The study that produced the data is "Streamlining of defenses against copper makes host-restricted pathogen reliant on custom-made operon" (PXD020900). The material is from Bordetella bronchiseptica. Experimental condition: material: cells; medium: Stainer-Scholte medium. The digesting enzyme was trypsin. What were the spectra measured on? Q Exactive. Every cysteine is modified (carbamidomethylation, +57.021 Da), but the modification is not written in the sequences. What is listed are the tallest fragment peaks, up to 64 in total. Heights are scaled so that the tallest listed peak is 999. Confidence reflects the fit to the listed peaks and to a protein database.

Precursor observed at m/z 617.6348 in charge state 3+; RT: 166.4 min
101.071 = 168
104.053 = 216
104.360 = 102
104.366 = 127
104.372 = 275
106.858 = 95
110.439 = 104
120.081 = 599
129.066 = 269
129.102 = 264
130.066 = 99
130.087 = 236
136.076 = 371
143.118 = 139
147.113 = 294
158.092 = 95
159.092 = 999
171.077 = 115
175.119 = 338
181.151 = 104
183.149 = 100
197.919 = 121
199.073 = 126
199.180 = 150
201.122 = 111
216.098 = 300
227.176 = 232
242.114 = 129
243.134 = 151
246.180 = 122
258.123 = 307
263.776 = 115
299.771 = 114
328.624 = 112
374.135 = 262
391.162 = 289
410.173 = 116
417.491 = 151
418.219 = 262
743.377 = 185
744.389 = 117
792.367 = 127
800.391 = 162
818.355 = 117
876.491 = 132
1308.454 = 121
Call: FRNPIDGATSWNDMVK
Certainty: 90%
Modified residues: none
Explained intensity: 38%
Bond coverage: 6 of 15
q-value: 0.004
Organism: Bordetella bronchiseptica
Measured neutral mass: 1849.883 Da
Residues the ladder does not order: F1-N3, P4-D6, A8-S10, W11-M14
Ion assignments: y1 147.113 | y2 246.180 | y6 792.367 | b3 418.219 | b6 743.377 | b7 800.391 | y1-H2O 129.102 | y1-NH3 130.087 | immonium M 104.053 | immonium F 120.081 | immonium W 159.092